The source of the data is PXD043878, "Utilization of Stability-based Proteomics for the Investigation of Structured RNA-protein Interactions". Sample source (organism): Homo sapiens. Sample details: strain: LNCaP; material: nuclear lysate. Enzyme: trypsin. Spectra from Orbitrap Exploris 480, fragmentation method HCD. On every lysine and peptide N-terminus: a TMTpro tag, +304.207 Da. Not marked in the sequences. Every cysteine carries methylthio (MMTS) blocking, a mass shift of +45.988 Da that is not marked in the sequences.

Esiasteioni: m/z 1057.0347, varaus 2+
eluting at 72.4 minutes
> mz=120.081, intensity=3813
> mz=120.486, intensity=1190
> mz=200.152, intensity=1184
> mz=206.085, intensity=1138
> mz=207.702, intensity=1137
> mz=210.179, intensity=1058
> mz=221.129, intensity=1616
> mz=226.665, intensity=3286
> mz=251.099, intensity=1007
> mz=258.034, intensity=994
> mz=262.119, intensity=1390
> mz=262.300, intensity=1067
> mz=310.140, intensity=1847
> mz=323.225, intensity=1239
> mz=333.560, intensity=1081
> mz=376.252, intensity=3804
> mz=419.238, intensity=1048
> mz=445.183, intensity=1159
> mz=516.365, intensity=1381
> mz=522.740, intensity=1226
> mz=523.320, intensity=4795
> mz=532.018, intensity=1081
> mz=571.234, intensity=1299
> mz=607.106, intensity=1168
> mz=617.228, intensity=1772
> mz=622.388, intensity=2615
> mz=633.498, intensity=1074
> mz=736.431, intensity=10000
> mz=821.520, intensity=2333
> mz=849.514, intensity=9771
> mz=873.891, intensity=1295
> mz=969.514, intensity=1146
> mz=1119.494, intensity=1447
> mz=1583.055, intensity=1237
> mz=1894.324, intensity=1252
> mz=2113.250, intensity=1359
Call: AFVNLPTENELTFNAE
Probability correct: 75%
Ions assigned: Imm-F = 120.08; internal FN = 262.12; b1 = 376.25; b2 = 523.32; internal PTENE = 571.23; b3 = 622.39; b4 = 736.43; a5 = 821.52; b5 = 849.51